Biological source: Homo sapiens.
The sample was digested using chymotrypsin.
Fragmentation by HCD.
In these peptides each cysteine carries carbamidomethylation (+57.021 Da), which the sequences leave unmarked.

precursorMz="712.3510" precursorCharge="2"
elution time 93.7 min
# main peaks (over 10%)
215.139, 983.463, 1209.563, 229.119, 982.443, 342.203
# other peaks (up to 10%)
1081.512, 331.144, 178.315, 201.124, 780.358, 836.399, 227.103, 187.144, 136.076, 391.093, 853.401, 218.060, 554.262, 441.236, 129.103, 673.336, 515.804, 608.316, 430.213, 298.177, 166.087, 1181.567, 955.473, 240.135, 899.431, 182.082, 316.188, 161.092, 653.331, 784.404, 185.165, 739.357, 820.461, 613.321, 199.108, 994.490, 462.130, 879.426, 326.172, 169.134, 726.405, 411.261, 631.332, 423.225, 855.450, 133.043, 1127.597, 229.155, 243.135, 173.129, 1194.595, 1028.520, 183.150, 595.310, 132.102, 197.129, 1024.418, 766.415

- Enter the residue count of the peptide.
  Length: 12 residues.

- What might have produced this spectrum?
  GCLVKDYFPEPV, secure

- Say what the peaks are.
  215.139 -> y2 | 441.236 -> y4 | 994.490 -> y8 | 218.060 -> b2 | 331.144 -> b3 | 430.213 -> b4 | 673.336 -> b6 | 836.399 -> b7 | 983.463 -> b8 | 1209.563 -> b10 | 197.129 -> y2-H2O | 326.172 -> y3-H2O | 423.225 -> y4-H2O | 595.310 -> y10-NH3++ | 955.473 -> a8 | 1181.567 -> a10 | 199.108 -> internal PE-CO | 227.103 -> internal PE | 554.262 -> internal KDYF | 133.043 -> immonium C(cam) | 136.076 -> immonium Y

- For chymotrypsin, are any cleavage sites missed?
  2 altogether: after L3 and Y7.

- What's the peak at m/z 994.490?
  m/z 994.490 is y8: the last 8 residues (KDYFPEPV), charge 1+.